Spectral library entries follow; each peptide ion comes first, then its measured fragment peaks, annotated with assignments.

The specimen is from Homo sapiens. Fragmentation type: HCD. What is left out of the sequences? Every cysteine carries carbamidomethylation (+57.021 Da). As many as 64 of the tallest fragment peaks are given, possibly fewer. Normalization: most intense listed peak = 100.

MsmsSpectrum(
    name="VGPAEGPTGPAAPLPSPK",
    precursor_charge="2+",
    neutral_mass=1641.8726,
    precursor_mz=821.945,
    mz=np.array([115.087,126.756,141.103,155.082,157.409,169.098,174.513,186.125,206.090,212.132,226.120,237.123,241.332,244.166,254.150,281.043,292.130,297.192,298.140,320.158,325.188,330.146,337.151,355.162,410.239,426.237,428.252,436.223,452.004,454.231,483.251,493.240,511.253,561.313,566.822,595.336,595.838,611.885,638.389,705.392,709.434,710.427,721.351,743.900,744.402,762.403,766.376,772.415,800.385,812.946,813.902,877.521,907.422,929.738,934.546,935.536,1005.493,1132.635,1189.663,1191.653,1216.621,1280.591,1318.695,1580.847]),
    intensity=np.array([3,2,3,4,2,5,3,4,3,3,4,3,3,21,7,3,4,7,9,3,14,4,4,22,6,14,44,4,6,20,6,7,8,6,4,5,6,4,47,6,4,5,25,62,75,6,6,27,7,14,5,42,5,5,30,14,17,66,100,13,5,5,21,6]),
    assignment=["","","int PA-28","int GP","","int PA","","","","","int GPA","","","y2","b3","","","a4","int PAE","","b4","","","int GPAE","y4-18","a5","y4","b5-18","","b5","","b6-18","b6","","y12^2","y13^2","y13^2 iso1","","y6","","y7","","","y16^2","y16^2 iso1","","b9","y17^2","","parent-18^2","","y9","","","y10","","b12","y12","y13","","","","y14",""]
)
Conf.: high, 99%

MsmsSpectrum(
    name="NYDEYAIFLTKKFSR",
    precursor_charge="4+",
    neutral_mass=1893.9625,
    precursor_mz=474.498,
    mz=np.array([110.071,119.048,120.081,129.102,130.065,133.085,136.075,146.059,157.133,158.092,159.091,159.111,173.128,175.119,177.112,183.149,185.128,199.070,207.112,215.138,217.081,230.149,233.091,233.164,235.107,245.075,250.118,252.108,261.085,261.159,262.150,278.113,289.081,333.206,347.168,359.087,365.192,383.731,393.138,402.226,408.139,409.220,430.221,432.739,440.273,460.747,488.126,494.234,504.801,513.807,522.180,523.310,537.314,570.350,583.298,605.869,651.193,665.408,687.397,694.350,722.231,766.452,879.539,1026.607]),
    intensity=np.array([22,3,100,42,8,10,83,3,10,6,11,5,10,26,3,6,6,3,7,3,11,10,10,33,7,11,22,6,5,17,3,15,6,9,7,6,5,22,7,11,13,15,5,5,29,3,7,26,6,75,11,6,30,23,14,19,3,15,9,6,3,32,14,8]),
    assignment=["","","Imm-F","","","","Imm-Y","","int AI-28","y1-17","","","","y1","","","int AI","","int YA-28","int LT","int DE-28","int TK","","int IF-28","int YA","int DE","a2","","b2-17","int IF","y2","b2","","y5^2","","","","y6^2","b3","","int YDE","y3","","","y7^2","","","","y8-18^2","y8^2","b4","","y4","y9^2","","y10^2","","y5","y11^2","","","y6","y7","y8"]
)
Conf.: high, 99%

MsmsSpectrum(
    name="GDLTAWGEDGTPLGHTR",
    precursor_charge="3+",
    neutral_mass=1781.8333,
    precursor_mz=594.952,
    mz=np.array([127.050,130.065,132.081,145.097,155.082,159.077,159.091,170.060,173.055,173.092,175.119,183.148,187.071,187.087,187.144,197.128,201.123,215.139,230.128,240.134,244.107,258.123,276.167,286.140,302.097,327.129,340.695,351.165,355.070,356.070,357.068,369.176,373.151,387.187,395.194,412.219,413.223,440.214,442.159,458.224,460.170,470.246,488.176,541.766,561.270,561.774,570.275,583.334,628.232,644.298,645.797,654.310,654.805,663.313,664.327,680.383,698.833,749.365,749.857,781.431,838.450,953.475,1082.524,1139.541]),
    intensity=np.array([5,7,7,5,4,4,31,5,5,5,7,4,6,8,5,7,4,7,6,4,4,9,10,10,4,7,23,5,6,7,8,13,4,11,5,6,6,12,4,6,4,30,6,4,5,5,16,8,4,4,5,8,11,21,5,100,13,8,5,7,22,19,8,26]),
    assignment=["","","","int TA-28","int TA-18","int GT","Imm-W","","b2","int TA","y1","","int GE","","int LT-28","int LT-18","","int LT","int AW-28","","int WG","int AW","y2","b3","int GED","","y6^2","","","","","b4-18","int WGE","b4","","","y3","b5-18","","b5","","y4","int WGED","y10^2","y11-18^2","y11-18^2 iso1","y11^2","y5","","b6","","y12-18^2","y12-17^2","y12^2","","y6","y13^2","","","y7","y8","y9","y10","y11"]
)
Conf.: high, 99%

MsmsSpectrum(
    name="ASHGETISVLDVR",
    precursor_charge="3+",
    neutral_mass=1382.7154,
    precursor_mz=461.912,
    mz=np.array([110.072,142.098,158.092,159.113,175.119,185.164,187.108,187.143,195.088,201.123,225.099,229.118,251.653,257.161,260.114,261.637,274.187,275.634,278.126,291.635,296.135,306.118,317.152,324.129,325.667,326.161,334.671,353.156,372.187,383.173,389.214,407.167,411.162,418.717,425.176,454.203,464.188,482.199,485.272,494.197,502.298,512.211,539.218,547.223,550.262,555.250,565.236,583.247,601.366,607.284,634.255,650.331,652.268,668.336,670.277,670.370,678.319,688.398,696.332,697.326,747.341,765.352,783.360,864.423]),
    intensity=np.array([8,2,3,19,14,2,7,2,3,1,3,1,2,5,4,1,100,2,4,2,7,2,3,3,3,4,5,4,2,2,23,6,2,1,3,3,2,11,2,2,37,1,2,2,2,3,19,21,15,3,2,1,4,2,2,2,6,38,4,1,2,15,5,2]),
    assignment=["Imm-H","","y1-17","int SV-28","y1","","int SV","","int HG","int IS","int SH","int LD","y4^2","y2-17","","","y2","","b3-18","","b3","int HGE-18","","int HGE","","","","b4","y3-17","","y3","","int SHGE","","int HGET","a5","b5-18","b5","y4-17","","y4","","","","","a6","b6-18","b6","y5","","","","","a7","","","b7-18","y6","b7","","","b8-18","b8","b9-18"]
)
Conf.: high, 99%

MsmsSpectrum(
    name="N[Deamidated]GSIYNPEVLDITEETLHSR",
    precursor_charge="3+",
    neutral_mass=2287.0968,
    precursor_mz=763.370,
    mz=np.array([159.091,170.059,173.055,173.127,175.118,185.164,199.107,199.180,201.123,203.102,212.102,227.101,227.174,229.117,232.092,242.076,260.086,262.150,278.112,309.155,326.169,327.165,345.174,355.160,373.170,399.208,429.123,439.254,494.292,512.293,526.176,554.281,613.343,633.310,668.321,680.454,700.376,706.872,742.384,771.392,786.405,787.415,806.900,810.915,811.407,819.917,871.420,876.934,899.493,900.499,912.452,920.946,936.463,949.416,958.475,959.464,972.469,981.482,1034.520,1085.554,1128.559,1200.581,1313.664,1412.740]),
    intensity=np.array([16,8,19,18,23,8,10,12,15,9,12,34,13,9,8,57,44,16,9,11,34,30,12,29,8,20,8,9,12,12,14,21,18,9,8,10,9,10,23,11,17,18,10,15,19,100,27,16,10,17,18,12,8,9,14,9,66,10,9,29,10,46,41,16]),
    assignment=["","","b2","int SI-28","y1","","int PE-28","","int SI","","int NP","int PE","","int EV","a3","b3-18","b3","y2","int YN","","int PEV","","a4","b4-18","b4","y3","","int PEVL","","y4","","int PEVLD","y5","","","","","y12^2","y6","y13^2","","","","y14-18^2","y14-17^2","y14^2","y7","y15^2","","","","","","","y16^2","","y8","","","y9","","y10","y11","y12"]
)
Conf.: high, 99%